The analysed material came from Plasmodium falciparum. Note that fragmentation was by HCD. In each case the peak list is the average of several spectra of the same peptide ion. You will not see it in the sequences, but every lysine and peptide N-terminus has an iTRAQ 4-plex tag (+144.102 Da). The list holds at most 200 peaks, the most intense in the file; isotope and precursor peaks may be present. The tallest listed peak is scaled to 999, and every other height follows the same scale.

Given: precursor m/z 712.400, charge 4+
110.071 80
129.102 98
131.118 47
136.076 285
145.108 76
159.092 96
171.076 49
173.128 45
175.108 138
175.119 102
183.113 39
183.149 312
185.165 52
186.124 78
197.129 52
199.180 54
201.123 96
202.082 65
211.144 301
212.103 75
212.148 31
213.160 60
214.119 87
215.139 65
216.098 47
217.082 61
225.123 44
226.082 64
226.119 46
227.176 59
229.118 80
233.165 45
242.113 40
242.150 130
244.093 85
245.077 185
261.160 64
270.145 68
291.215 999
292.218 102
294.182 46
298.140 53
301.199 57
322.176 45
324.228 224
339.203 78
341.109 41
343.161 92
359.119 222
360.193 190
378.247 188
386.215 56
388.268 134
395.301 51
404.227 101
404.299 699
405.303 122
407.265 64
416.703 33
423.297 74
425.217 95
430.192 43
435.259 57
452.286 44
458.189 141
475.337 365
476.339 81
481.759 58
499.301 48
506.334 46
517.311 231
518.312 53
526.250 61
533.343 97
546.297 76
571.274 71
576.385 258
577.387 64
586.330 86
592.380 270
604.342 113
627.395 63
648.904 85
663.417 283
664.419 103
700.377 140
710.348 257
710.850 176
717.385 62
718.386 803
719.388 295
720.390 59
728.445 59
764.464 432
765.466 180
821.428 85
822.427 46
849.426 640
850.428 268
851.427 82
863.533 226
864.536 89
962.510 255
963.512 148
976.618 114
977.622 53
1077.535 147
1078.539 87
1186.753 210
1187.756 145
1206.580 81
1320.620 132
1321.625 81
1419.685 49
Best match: TGTISNMIDENVIQPLLVTSTAIK
Posterior probability: 0.99
Other possibilities: -
Mods: only the fixed ones; Formula: C119[13C]6H216N30[15N]2O40S; Residues the ladder does not order: T1-T3, I13-Q14, P15-L16
Peak annotations:
- 145.108: intact tag
- 173.128: IS-CO internal
- 183.113: IS-H2O internal
- 183.149: PL-CO internal
- 185.165: VI-CO internal
- 186.124: NV-CO internal
- 197.129: TI-H2O internal
- 199.180: LL-CO internal
- 201.123: IS internal
- 202.082: SN internal
- 211.144: PL internal
- 212.148: PL internal isotope
- 213.160: VI internal
- 214.119: NV internal
- 215.139: TI internal
- 216.098: EN-CO internal
- 217.082: DE-CO internal
- 226.082: EN-H2O internal
- 226.119: QP internal
- 227.176: LL internal
- 229.118: ID internal
- 242.150: IQ internal
- 244.093: EN internal
- 245.077: DE internal
- 291.215: y(1)
- 292.218: y(1) isotope
- 324.228: PLL internal
- 339.203: IQP internal
- 341.109: DEN-H2O internal
- 343.161: ENV internal
- 359.119: DEN internal
- 386.215: b(3)-H2O
- 404.227: b(3)
- 404.299: y(2)
- 405.303: y(2) isotope
- 423.297: PLLV internal
- 452.286: IQPL internal
- 458.189: DENV internal
- 475.337: y(3)
- 476.339: y(3) isotope
- 499.301: b(4)-H2O
- 517.311: b(4)
- 518.312: b(4) isotope
- 576.385: y(4)
- 577.387: y(4) isotope
- 586.330: b(5)-H2O
- 604.342: b(5)
- 648.904: y(11)-H2O++
- 663.417: y(5)
- 664.419: y(5) isotope
- 700.377: b(6)-H2O
- 718.386: b(6)
- 719.388: b(6) isotope
- 720.390: b(6) 2nd isotope
- 764.464: y(6)
- 765.466: y(6) isotope
- 821.428: a(7)
- 822.427: a(7) isotope
- 849.426: b(7)
- 850.428: b(7) isotope
- 851.427: b(7) 2nd isotope
- 863.533: y(7)
- 864.536: y(7) isotope
- 962.510: b(8)
- 963.512: b(8) isotope
- 976.618: y(8)
- 977.622: y(8) isotope
- 1077.535: b(9)
- 1078.539: b(9) isotope
- 1186.753: y(10)
- 1187.756: y(10) isotope
- 1206.580: b(10)
- 1320.620: b(11)
- 1321.625: b(11) isotope
- 1419.685: b(12)